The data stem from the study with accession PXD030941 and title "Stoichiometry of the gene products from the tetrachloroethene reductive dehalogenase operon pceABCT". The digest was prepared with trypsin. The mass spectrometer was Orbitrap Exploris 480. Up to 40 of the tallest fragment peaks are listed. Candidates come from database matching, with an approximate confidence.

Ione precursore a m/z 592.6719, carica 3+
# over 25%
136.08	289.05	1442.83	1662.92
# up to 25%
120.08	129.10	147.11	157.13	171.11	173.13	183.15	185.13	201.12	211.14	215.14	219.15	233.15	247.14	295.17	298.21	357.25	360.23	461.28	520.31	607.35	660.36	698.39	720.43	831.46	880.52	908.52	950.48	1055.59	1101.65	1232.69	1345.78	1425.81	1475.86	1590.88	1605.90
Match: LADERLPLFLSYPIK at M+1
Assignment confidence: fairly confident
PTMs: none
Molecular formula: C85H135N19O22
Calculated monoisotopic mass: 1774.0029 Da
Matched intensity: 23%
Bonds covered: 10 of 14
Measured neutral mass: 1774.994 Da (M+1 peak)
Residues whose order the peaks leave open: E4-L6, P7-L8, P13-I14
What each peak is: {"imm Y": 136.08, "imm F": 120.08, "y3": 357.25, "y13": 1590.88, "y12": 1475.86, "y14(2+)": 831.46, "a2": 157.13, "b2": 185.13, "LFLS internal": 461.28, "b8": 908.52, "y1": 147.11, "y1-H2O": 129.10, "y5": 607.35, "b9": 1055.59, "y4": 520.31, "b6": 698.39, "y6": 720.43, "a8": 880.52}